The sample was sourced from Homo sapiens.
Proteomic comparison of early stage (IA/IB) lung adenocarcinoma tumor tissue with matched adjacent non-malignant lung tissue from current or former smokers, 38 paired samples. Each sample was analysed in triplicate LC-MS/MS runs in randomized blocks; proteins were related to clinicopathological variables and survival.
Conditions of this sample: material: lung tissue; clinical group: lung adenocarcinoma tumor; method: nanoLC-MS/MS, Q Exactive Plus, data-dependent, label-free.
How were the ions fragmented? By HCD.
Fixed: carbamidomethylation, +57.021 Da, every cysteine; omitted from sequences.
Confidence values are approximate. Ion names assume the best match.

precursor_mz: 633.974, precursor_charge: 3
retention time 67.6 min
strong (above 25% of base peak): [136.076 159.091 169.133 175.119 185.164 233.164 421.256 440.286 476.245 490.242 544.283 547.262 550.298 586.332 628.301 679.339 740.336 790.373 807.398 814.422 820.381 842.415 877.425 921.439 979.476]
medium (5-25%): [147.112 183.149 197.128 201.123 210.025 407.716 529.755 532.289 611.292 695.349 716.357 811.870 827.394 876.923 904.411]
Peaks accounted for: 175.119 y1 | 421.256 y3 | 550.298 y4 | 679.339 y5 | 807.398 y6 | 921.439 y7 | 529.755 y8^2 | 820.381 y12^2 | 876.923 y13^2 | 532.289 b4 | 695.349 b5 | 842.415 b6 | 979.476 b7 | 490.242 b7^2 | 547.262 b8^2 | 611.292 b9^2 | 740.336 b11^2 | 790.373 y6-NH3 | 904.411 y7-NH3 | 811.870 y12-NH3^2 | 233.164 a2 | 814.422 a6 | 628.301 prec-NH3^3 | 136.076 imm(Y) | 877.425 y13^2+i
Best candidate: FLDRYFHNQEEFVR
Assignment confidence: 0.99
Elemental formula: C88H122N24O24; Calculated mass: 1898.9064 Da; Intensity explained: 70%; Backbone bonds with an ion: 11 of 13; Order not shown by the fragments: D3-R4, F12-V13